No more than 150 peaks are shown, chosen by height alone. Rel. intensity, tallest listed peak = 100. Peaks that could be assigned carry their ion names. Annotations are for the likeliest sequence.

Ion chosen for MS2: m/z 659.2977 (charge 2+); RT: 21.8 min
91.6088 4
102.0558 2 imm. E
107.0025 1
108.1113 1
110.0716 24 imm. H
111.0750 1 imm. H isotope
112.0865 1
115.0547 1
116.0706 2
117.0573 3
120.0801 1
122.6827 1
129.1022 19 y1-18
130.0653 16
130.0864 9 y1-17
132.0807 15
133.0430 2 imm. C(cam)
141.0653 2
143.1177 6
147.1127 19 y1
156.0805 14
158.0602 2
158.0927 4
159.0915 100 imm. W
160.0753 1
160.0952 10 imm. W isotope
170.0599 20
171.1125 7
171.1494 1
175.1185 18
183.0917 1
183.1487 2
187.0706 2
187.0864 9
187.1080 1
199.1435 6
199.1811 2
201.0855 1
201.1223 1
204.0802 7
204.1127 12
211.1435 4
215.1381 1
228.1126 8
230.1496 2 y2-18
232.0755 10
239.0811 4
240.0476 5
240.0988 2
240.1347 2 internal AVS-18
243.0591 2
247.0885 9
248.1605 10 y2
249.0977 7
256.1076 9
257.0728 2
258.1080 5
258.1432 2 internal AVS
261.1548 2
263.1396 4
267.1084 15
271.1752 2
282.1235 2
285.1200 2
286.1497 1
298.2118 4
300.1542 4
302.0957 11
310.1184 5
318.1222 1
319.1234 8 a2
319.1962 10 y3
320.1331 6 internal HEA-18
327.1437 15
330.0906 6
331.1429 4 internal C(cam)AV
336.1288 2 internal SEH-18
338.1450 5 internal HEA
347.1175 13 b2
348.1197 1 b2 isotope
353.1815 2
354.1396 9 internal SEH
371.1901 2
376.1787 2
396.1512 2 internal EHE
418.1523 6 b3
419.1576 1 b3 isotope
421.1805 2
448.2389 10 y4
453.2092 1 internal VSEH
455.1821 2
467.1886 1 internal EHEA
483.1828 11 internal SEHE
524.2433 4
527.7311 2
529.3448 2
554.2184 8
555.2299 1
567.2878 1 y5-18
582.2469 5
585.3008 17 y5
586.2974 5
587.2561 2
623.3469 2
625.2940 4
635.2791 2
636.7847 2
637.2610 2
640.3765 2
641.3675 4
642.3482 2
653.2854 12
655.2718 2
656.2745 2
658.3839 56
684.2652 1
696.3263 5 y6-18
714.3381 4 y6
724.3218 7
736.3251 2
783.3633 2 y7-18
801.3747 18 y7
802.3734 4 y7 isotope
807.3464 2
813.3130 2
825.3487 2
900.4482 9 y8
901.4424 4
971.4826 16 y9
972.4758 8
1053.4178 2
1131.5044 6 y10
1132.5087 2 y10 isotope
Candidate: WC(cam)AVSEHEATK - confident, 99%
Modified residues: carbamidomethylation on C2
Molecular formula: C56H84N16O19S
Precursor error: -0.8 ppm
Explained intensity: 44%
Backbone bonds with an ion: 10 of 10
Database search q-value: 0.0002
Protein: Serotransferrin (TF, P02787)
Location: 27-37
Protein's organism: Homo sapiens
Observed mass: 1316.581 Da

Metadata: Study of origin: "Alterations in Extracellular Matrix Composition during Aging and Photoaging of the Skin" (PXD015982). Material from Homo sapiens was analysed. Recorded for this sample: material: skin, inner arm (sun-protected); extract: cellular fraction (NaCl/CHAPS). The digestion used trypsin. The mass spectrometer used for acquisition was LTQ Orbitrap Velos.